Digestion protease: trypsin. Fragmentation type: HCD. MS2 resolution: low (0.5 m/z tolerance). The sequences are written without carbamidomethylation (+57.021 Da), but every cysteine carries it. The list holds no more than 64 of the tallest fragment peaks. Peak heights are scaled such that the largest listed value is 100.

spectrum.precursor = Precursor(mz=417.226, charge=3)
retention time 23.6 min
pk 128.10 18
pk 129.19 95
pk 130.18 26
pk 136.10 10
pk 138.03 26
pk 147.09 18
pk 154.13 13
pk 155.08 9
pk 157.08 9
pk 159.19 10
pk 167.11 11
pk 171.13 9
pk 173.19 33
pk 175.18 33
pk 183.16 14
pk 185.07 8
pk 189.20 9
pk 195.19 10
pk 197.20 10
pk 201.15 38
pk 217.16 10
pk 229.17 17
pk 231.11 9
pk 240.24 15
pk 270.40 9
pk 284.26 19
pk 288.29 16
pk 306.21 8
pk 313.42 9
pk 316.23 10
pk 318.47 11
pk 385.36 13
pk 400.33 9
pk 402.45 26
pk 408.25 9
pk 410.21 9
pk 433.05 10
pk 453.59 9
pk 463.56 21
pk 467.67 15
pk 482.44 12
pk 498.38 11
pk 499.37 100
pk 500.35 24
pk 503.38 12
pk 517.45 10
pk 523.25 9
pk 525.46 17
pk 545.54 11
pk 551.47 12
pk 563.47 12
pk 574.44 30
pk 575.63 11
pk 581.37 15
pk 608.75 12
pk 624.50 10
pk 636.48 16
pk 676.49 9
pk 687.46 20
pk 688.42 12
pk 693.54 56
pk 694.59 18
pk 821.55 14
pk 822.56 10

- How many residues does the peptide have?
  Length: 11 residues.

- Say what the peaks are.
  175.18: y1 +R
402.45: y3 +VQ
499.37: y4 +P
636.48: y5 +H
693.54: y6 +G
821.55: y7 +Q
525.46: y9++ +DL
201.15: b2 +VT
316.23: b3 +D
385.36: y3-NH3
173.19: a2
288.29: a3
500.35: y4 isotope
694.59: y6 isotope
822.56: y7 isotope

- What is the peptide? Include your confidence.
  VTDLQGHPVQR - 0.99

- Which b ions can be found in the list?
  b2 and b3.

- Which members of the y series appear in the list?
  y1, y3, y4, y5, y6, y7 and y9.

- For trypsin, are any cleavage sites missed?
  No.